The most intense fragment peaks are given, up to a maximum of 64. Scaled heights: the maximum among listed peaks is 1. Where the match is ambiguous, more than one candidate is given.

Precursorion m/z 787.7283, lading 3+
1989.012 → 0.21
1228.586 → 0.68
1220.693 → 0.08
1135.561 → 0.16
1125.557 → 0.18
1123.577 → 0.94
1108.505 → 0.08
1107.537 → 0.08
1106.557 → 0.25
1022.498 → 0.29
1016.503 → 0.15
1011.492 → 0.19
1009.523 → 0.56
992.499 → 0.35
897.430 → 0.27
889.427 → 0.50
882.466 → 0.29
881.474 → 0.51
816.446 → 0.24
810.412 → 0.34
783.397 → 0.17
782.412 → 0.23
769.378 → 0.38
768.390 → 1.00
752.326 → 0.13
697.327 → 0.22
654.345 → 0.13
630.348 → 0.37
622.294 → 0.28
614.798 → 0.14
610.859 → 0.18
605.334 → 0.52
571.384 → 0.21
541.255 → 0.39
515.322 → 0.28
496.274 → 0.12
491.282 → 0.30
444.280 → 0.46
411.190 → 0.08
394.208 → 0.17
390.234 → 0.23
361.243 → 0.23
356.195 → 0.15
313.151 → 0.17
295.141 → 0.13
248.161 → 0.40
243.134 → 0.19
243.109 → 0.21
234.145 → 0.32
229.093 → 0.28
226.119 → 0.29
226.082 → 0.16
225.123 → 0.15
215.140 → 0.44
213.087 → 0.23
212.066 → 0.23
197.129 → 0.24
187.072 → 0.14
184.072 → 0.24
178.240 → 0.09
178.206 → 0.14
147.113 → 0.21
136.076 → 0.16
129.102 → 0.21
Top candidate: NNPQSVELENINQLYNTGVSK
Posterior probability: 0.99
PTMs: none
Elemental formula: C100H161N29O37
Monoisotopic mass: 2360.1608 Da
Backbone bonds with an ion: 9 of 20
Observed mass: 2360.163 Da
Annotation: 129.102 y1-H2O, 136.076 immonium Y, 147.113 y1, 212.066 b2-NH3, 229.093 b2, 234.145 y2, 295.141 internal PQS-H2O, 313.151 internal PQS, 356.195 internal INQ, 390.234 y4, 491.282 y5, 622.294 b6-H2O, 654.345 internal PQSVEL, 752.326 b7-NH3, 768.390 y7, 881.474 y8, 992.499 y9-NH3, 1009.523 y9, 1106.557 y10-NH3, 1123.577 y10

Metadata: Organisms in this study: Spodoptera frugiperda and Trichoplusia ni. Experimental condition: strain: High Five; material: cells; extract: tryptic peptides, high pH reversed-phase prefractionated; method: MaxQuant Andromeda peak list, HCD FTMS. Proteins were subjected to digestion with trypsin. Fragment m/z values are singly charged equivalents where a charge could be assigned, and as recorded otherwise.